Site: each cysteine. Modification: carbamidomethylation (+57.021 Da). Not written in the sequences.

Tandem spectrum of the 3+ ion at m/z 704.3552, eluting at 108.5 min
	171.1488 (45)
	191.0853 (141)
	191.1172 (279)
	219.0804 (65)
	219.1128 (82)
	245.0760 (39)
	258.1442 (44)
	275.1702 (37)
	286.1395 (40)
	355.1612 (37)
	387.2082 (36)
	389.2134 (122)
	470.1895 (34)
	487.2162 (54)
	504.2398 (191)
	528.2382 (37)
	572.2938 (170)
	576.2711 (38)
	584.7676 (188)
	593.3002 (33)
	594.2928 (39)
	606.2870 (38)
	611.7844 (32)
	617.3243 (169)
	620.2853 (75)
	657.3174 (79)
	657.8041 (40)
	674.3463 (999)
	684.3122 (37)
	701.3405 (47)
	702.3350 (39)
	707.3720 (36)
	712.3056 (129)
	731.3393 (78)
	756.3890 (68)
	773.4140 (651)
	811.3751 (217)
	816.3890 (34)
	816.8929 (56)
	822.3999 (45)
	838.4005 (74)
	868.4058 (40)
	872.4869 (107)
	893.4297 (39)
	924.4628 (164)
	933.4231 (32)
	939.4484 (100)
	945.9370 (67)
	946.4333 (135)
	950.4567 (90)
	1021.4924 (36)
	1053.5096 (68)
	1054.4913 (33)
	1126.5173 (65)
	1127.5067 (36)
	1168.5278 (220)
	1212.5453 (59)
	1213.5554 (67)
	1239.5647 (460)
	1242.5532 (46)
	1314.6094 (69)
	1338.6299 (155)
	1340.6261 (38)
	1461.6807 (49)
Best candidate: SMQDLHVIEDAVVGIDNQK [99%]
Modifications: none
Monoisotopic mass: 2110.0365 Da
Error: +3.5 ppm
Explained intensity: 67%
Cleavages seen: 13 of 18
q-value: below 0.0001
Taxon: Bacillus atrophaeus
Order not fixed by the main ion series: S1-M2, Q3-H6, Q18-K19
Peak identities: 275.1702 [y2 +QK], 389.2134 [y3 +N], 504.2398 [y4 +D], 617.3243 [y5 +I], 674.3463 [y6 +G], 773.4140 [y7 +V], 387.2082 [y7²⁺], 872.4869 [y8 +V], 594.2928 [y11²⁺ +EDA], 219.0804 [b2 +SM], 712.3056 [b6], 811.3751 [b7 +V], 924.4628 [b8 +I], 1053.5096 [b9 +E], 1168.5278 [b10 +D], 584.7676 [b10²⁺], 1239.5647 [b11 +A], 620.2853 [b11²⁺], 1338.6299 [b12 +V], 258.1442 [y2-NH3], 487.2162 [y4-NH3], 657.3174 [y6-NH3], 756.3890 [y7-NH3], 191.0853 [a2], 684.3122 [a6], 245.0760 [int(ED)], 286.1395 [int(DAV)]

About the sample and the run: The sample derives from Bacillus atrophaeus ATCC 9372. The sample: strain: ATCC 9372; material: spores; extract: SDS-PAGE single band, trypsin digest. enzyme=trypsin. The peptides were measured on Q Exactive HF.